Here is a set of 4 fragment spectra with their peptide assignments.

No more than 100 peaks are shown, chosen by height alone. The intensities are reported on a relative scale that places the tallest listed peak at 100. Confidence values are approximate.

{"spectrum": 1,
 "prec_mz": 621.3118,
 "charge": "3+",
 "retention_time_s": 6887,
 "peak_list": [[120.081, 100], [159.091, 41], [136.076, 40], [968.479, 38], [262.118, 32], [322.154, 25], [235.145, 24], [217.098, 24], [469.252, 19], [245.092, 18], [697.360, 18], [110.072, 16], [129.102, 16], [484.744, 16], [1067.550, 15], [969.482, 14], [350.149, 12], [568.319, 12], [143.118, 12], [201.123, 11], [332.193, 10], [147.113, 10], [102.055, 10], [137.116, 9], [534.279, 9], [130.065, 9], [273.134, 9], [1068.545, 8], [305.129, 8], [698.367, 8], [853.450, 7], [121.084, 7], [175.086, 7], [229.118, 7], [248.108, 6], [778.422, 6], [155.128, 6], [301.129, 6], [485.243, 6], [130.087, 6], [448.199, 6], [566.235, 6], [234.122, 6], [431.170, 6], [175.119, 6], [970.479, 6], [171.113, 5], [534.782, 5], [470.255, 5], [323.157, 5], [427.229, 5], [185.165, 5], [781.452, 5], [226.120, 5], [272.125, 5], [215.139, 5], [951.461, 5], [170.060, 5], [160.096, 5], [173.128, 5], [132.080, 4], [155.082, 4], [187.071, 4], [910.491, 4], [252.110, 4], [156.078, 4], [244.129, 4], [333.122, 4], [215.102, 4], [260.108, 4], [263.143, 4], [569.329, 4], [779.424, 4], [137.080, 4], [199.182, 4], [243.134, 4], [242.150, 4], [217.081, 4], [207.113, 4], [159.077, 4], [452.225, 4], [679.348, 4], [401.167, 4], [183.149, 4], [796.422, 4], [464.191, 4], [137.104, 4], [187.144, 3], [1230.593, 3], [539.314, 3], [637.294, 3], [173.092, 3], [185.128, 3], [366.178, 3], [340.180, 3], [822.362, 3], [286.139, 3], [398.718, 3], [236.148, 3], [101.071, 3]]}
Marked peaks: 147.11 (y1), 332.19 (y3), 469.25 (y4), 568.32 (y5), 697.36 (y6), 796.42 (y7), 398.72 (y7^2), 853.45 (y8), 427.23 (y8^2), 968.48 (y9), 484.74 (y9^2), 1067.55 (y10), 534.28 (y10^2), 1230.59 (y11), 129.10 (y1-H2O), 130.09 (y1-NH3), 201.12 (y2-NH3), 452.23 (y4-NH3), 679.35 (y6-H2O), 340.18 (y6-H2O^2), 778.42 (y7-H2O), 951.46 (y9-NH3), 215.10 (int VD), 229.12 (int VE), 252.11 (int HN), 272.13 (int VDG), 286.14 (int GVE), 322.15 (int WY-CO), 350.15 (int WY), 366.18 (int EVH), 401.17 (int DGVE), 101.07 (immonium Q), 102.06 (immonium E), 110.07 (immonium H), 120.08 (immonium F), 136.08 (immonium Y), 159.09 (immonium W), 121.08 (immonium F 13C), 137.08 (immonium Y 13C), 160.10 (immonium W 13C), 323.16 (int WY-CO 13C), 470.26 (y4 13C), 485.24 (y9^2 13C), 534.78 (y10^2 13C), 698.37 (y6 13C), 779.42 (y7-H2O 13C), 969.48 (y9 13C), 970.48 (y9 13C2), 1068.55 (y10 13C)
Best candidate: (+42.01)-QFKWYVDGVEVHNAK
Reliability: very likely
Lower-ranked matches: QFK(+42.01)WYVDGVEVHNAK (long shot)
The doubt is over which residue is modified.

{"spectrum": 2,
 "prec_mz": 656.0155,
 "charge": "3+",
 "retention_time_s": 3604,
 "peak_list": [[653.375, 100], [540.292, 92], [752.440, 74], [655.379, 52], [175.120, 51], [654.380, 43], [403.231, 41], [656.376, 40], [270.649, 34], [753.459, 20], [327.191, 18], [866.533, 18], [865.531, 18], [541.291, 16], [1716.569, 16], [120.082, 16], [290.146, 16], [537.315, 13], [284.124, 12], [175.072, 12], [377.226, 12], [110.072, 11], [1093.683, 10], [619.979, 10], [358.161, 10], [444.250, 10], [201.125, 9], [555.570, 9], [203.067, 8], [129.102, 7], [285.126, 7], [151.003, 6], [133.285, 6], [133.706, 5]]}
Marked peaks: 175.12 (y1), 290.15 (y2), 403.23 (y3), 540.29 (y4), 270.65 (y4^2), 653.38 (y5), 327.19 (y5^2), 752.44 (y6), 865.53 (y7), 358.16 (int IED), 110.07 (immonium H), 541.29 (y4 13C), 654.38 (y5 13C), 866.53 (y7 13C)
Best candidate: NSGEDKIEDILVLHLDR
Reliability: very likely

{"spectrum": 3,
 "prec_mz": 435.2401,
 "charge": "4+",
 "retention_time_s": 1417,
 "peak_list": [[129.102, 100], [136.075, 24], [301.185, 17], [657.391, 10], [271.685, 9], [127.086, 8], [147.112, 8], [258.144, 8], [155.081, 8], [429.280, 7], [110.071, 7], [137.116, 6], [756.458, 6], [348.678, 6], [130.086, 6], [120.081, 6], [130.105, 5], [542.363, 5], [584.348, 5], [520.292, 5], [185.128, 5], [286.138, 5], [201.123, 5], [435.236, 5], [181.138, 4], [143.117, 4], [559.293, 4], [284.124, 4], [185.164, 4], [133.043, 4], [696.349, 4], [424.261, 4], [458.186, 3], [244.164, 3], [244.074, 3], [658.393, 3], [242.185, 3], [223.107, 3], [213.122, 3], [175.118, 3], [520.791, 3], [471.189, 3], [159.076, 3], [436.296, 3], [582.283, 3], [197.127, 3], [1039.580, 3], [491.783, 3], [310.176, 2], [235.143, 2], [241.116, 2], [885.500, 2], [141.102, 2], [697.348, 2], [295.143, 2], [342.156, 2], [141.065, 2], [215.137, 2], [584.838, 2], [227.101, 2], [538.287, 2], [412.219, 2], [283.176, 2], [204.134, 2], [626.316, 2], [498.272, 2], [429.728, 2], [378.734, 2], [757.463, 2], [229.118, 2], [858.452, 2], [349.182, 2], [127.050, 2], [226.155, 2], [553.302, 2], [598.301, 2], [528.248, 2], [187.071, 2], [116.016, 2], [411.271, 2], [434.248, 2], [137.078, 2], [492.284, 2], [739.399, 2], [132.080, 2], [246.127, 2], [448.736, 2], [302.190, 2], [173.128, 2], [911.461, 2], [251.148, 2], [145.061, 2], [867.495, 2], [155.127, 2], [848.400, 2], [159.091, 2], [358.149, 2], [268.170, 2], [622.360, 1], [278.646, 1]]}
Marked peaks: 147.11 (y1), 244.16 (y2), 301.19 (y3), 429.28 (y4), 542.36 (y5), 271.69 (y5^2), 657.39 (y6), 756.46 (y7), 378.73 (y7^2), 885.50 (y8), 491.78 (y9^2), 1039.58 (y10), 520.29 (y10^2), 286.14 (b2), 458.19 (b4), 130.09 (y1-NH3), 226.16 (y2-H2O), 283.18 (y3-H2O), 411.27 (y4-H2O), 867.50 (y8-H2O), 129.10 (a1), 258.14 (a2), 435.24 (prec^4), 127.09 (int GP-CO), 155.08 (int GP), 159.08 (int EG-CO), 187.07 (int EG), 201.12 (int DL-CO), 227.10 (int PE), 229.12 (int DL), 242.19 (int LK), 284.12 (int GPE), 412.22 (int KGPE), 130.11 (a1 13C), 302.19 (y3 13C), 492.28 (y9^2 13C), 520.79 (y10^2 13C), 658.39 (y6 13C), 757.46 (y7 13C)
Best candidate: (+43.01)-LEGDLKGPEVDIKGPK
Reliability: near certain

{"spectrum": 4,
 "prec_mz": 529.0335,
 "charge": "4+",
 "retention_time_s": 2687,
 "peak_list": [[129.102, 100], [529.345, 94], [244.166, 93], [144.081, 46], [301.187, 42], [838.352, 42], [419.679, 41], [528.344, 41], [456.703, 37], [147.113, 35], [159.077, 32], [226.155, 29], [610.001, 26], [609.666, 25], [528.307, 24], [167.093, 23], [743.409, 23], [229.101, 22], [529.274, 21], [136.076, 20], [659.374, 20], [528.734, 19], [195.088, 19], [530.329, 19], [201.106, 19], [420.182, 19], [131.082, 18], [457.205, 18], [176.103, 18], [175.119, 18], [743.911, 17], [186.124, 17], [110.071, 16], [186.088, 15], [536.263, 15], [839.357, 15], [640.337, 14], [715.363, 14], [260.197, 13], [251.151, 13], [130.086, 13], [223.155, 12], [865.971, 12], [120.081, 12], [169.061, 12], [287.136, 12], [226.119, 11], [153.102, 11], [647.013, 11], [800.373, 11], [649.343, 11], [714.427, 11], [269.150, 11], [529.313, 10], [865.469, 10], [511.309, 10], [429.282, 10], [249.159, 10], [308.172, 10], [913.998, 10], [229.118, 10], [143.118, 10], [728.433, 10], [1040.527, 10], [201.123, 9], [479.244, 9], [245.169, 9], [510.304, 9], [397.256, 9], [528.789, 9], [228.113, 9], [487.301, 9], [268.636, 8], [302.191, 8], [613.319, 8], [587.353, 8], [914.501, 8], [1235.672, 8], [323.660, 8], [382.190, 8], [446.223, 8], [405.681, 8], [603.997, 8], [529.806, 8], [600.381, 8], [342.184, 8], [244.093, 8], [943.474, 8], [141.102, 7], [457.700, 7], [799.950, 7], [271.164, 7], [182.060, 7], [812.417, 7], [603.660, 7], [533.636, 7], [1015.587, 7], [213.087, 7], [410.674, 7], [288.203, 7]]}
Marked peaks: 301.19 (y3), 429.28 (y4), 587.35 (y6), 1235.67 (y11), 743.41 (y13^2), 799.95 (y14^2), 533.64 (y14^3), 865.47 (y15^2), 914.00 (y16^2), 609.67 (y16^3), 159.08 (b2), 287.14 (b3), 186.12 (y2-H2O), 131.08 (a2), 110.07 (immonium H), 136.08 (immonium Y), 302.19 (y3 13C), 610.00 (y16^3 13C), 743.91 (y13^2 13C), 865.97 (y15^2 13C), 914.50 (y16^2 13C)
Best candidate: TGQPMIHIYLDKETGKPKG
Reliability: near certain

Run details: The material is from Homo sapiens. Fragmentation was carried out by HCD.